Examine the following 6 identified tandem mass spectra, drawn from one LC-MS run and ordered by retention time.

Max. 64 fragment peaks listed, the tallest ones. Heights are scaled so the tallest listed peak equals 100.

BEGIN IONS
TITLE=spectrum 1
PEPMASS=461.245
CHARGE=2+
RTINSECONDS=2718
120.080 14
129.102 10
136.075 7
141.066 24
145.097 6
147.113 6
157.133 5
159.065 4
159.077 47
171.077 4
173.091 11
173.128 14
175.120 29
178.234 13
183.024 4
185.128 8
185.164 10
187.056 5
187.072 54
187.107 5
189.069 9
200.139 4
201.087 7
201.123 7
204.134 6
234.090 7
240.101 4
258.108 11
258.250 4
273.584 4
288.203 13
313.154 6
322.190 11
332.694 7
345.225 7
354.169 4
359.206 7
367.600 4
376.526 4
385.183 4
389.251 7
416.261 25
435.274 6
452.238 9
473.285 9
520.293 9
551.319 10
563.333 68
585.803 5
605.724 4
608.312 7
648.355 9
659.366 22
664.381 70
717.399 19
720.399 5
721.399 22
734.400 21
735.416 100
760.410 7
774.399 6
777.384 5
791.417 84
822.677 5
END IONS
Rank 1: GEATFQLR
P(correct): 0.99
Also possible: none close
Annotation: {"120.08": "imm. F", "145.10": "internal AT-CO", "159.08": "a2+", "173.09": "internal AT", "175.12": "y1+", "187.07": "b2+", "201.09": "internal EA", "240.10": "b3-H2O+", "258.11": "b3+", "288.20": "y2+", "332.69": "y5++", "359.21": "y6-H2O++", "416.26": "y3+", "452.24": "parent-H2O++", "563.33": "y4+", "664.38": "y5+", "717.40": "y6-H2O+", "735.42": "y6+"}

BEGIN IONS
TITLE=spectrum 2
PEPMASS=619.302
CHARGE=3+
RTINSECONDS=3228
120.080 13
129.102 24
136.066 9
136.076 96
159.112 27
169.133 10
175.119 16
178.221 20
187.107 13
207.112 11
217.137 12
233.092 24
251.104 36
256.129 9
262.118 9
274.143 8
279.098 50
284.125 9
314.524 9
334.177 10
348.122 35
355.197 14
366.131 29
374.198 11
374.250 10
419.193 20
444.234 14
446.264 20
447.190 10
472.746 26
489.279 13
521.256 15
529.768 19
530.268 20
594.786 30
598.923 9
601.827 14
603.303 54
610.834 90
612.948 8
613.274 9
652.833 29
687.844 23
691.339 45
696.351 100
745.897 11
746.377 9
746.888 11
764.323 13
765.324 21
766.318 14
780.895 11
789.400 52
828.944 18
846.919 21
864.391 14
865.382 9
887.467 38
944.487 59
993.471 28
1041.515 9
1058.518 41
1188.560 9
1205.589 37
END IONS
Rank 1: YDSVSVFNGPVSDDAKR
P(correct): 0.99
Also possible: none close
Annotation: {"120.08": "imm. F", "136.08": "imm. Y", "159.11": "internal SV-CO", "175.12": "y1+", "187.11": "internal SV", "251.10": "a2+", "256.13": "internal SVS-H2O", "262.12": "internal FN", "274.14": "internal SVS", "279.10": "b2+", "334.18": "internal SVF", "348.12": "b3-H2O+", "366.13": "b3+", "374.25": "y3+", "444.23": "y8++", "447.19": "b4-H2O+", "472.75": "y9++", "489.28": "y4+", "521.26": "y10-NH3++", "529.77": "y10++", "530.27": "y10++ isotope", "594.79": "y11-NH3++", "603.30": "y11++", "652.83": "y12++", "687.84": "y13-NH3++", "691.34": "y6+", "696.35": "y13++", "745.90": "y14++", "780.90": "y15-NH3++", "789.40": "y15++", "846.92": "y16++", "887.47": "y8+", "944.49": "y9+", "1041.52": "y10-NH3+", "1058.52": "y10+", "1188.56": "y11-NH3+", "1205.59": "y11+"}

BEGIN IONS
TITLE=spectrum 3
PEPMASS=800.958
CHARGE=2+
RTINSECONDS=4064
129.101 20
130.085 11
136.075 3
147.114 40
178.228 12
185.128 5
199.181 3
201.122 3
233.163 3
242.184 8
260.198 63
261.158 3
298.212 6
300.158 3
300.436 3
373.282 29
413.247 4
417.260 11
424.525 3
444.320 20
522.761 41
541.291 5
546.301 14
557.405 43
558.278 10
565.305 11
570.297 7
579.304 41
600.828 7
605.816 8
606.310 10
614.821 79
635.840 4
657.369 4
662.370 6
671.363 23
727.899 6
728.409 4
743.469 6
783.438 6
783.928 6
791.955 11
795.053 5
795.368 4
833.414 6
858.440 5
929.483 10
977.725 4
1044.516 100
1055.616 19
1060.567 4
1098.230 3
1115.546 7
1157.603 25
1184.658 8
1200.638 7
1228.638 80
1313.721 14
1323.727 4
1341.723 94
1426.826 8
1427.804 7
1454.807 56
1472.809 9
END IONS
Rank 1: LFREPSQADIALLK
P(correct): 0.99
Also possible: none close
Annotation: {"129.10": "y1-H2O+", "130.09": "y1-NH3+", "147.11": "y1+", "185.13": "internal IA", "233.16": "a2+", "260.20": "y2+", "261.16": "b2+", "298.21": "internal IAL", "300.16": "internal ADI", "373.28": "y3+", "417.26": "b3+", "444.32": "y4+", "522.76": "b9++", "546.30": "b4+", "557.41": "y5+", "570.30": "b10-H2O++", "579.30": "b10++", "605.82": "b11-H2O++", "606.31": "b11-NH3++", "614.82": "b11++", "662.37": "y12-NH3++", "671.36": "b12++", "727.90": "b13++", "743.47": "y7+", "791.96": "parent-H2O++", "929.48": "b8+", "1044.52": "b9+", "1055.62": "y10+", "1157.60": "b10+", "1184.66": "y11+", "1200.64": "a11+", "1228.64": "b11+", "1313.72": "a12+", "1341.72": "b12+", "1454.81": "b13+"}

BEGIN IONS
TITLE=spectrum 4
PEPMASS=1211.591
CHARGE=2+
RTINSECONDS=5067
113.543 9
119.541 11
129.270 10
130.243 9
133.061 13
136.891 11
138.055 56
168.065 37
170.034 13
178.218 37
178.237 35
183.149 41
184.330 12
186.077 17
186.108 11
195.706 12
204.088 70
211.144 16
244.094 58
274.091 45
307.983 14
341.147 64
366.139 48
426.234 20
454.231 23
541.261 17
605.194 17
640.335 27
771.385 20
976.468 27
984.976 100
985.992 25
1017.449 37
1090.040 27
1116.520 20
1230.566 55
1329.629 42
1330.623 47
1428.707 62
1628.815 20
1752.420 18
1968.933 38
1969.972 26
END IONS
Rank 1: DQPIPNETVVVNVDMFQYSAR
P(correct): 0.99
Also possible: none close
Annotation: {"183.15": "internal PI-CO", "211.14": "internal PI", "244.09": "b2+", "341.15": "b3+", "426.23": "a4+", "454.23": "b4+", "541.26": "internal PNETV", "640.34": "internal PNETVV", "771.39": "y6+", "976.47": "b9-H2O+", "984.98": "y17++", "1017.45": "y8+", "1090.04": "y19++", "1116.52": "y9+", "1230.57": "y10+", "1329.63": "y11+", "1330.62": "y11+ isotope", "1428.71": "y12+", "1628.82": "y14+", "1968.93": "y17+"}

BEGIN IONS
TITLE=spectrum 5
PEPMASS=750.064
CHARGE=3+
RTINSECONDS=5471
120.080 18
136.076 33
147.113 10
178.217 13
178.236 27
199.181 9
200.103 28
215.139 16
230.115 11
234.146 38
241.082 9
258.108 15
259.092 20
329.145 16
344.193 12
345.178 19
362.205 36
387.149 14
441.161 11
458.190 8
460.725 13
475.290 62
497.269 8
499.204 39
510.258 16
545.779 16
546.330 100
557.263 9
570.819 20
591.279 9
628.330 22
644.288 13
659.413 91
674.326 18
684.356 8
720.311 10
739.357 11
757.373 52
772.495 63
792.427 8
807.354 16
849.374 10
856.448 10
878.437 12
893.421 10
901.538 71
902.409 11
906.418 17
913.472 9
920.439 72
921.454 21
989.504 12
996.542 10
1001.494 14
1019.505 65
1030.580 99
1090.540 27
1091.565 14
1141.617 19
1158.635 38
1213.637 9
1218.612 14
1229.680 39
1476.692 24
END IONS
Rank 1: ITDQGLEYVAQEELLALQSK
P(correct): 0.99
Also possible: none close
Annotation: {"136.08": "imm. Y", "147.11": "y1+", "200.10": "internal AQ", "215.14": "b2+", "230.12": "internal QE-CO", "234.15": "y2+", "241.08": "internal EE-H2O", "258.11": "internal QE", "259.09": "internal EE", "329.15": "internal AQE", "344.19": "y3-H2O+", "345.18": "y3-NH3+", "362.21": "y3+", "458.19": "internal AQEE", "475.29": "y4+", "546.33": "y5+", "570.82": "y10-H2O++", "628.33": "b6+", "659.41": "y6+", "739.36": "b7-H2O+", "757.37": "b7+", "772.50": "y7+", "901.54": "y8+", "920.44": "b8+", "1001.49": "b9-H2O+", "1019.51": "b9+", "1030.58": "y9+", "1090.54": "b10+", "1141.62": "y10-NH3+", "1158.64": "y10+", "1218.61": "b11+", "1229.68": "y11+", "1476.69": "b13+"}

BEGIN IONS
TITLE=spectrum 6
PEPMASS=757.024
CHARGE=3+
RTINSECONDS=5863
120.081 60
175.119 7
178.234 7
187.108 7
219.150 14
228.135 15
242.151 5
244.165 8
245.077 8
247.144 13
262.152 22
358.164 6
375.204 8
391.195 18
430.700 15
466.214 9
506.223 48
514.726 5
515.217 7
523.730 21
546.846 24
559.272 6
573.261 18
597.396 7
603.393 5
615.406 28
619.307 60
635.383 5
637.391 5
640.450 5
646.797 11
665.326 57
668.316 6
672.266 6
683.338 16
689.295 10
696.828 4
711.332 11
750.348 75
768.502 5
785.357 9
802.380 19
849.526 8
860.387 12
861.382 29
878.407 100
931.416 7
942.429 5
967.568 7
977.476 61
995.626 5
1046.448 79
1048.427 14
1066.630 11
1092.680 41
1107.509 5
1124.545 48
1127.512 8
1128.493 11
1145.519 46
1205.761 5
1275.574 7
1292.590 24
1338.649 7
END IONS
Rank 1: LQGM(ox)ENLEDVFVQMLDESR
P(correct): 0.99
Also possible: none close
Annotation: {"120.08": "imm. F", "175.12": "y1+", "219.15": "internal VF-CO", "228.14": "internal NL", "242.15": "b2+", "245.08": "internal ED", "247.14": "internal VF", "262.15": "y2+", "358.16": "internal LED", "375.20": "internal FVQ", "391.20": "y3+", "430.70": "y7-H2O++", "506.22": "y4+", "619.31": "y5+", "672.27": "b6-NH3+", "689.30": "b6+", "750.35": "y6+", "785.36": "b7-NH3+", "802.38": "b7+", "861.38": "y7-NH3+", "878.41": "y7+", "931.42": "b8+", "977.48": "y8+", "1046.45": "b9+", "1107.51": "y9-NH3+", "1124.55": "y9+", "1127.51": "b10-H2O+", "1128.49": "b10-NH3+", "1145.52": "b10+", "1292.59": "b11+", "1338.65": "y11+"}
Another precursor seems to contribute: LLGGVTIAQGGVLPNIQAVLLPK/3 at m/z 757.80, with y2+ 244.17, y7+ 768.50, b11+ 967.57, y9+ 995.63, b12+ 1066.63, y10+ 1092.68, y11+ 1205.76

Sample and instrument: Proteins were cut into peptides with trypsin. Spectra were acquired by HCD fragmentation; the instrument was Orbitrap Fusion Lumos.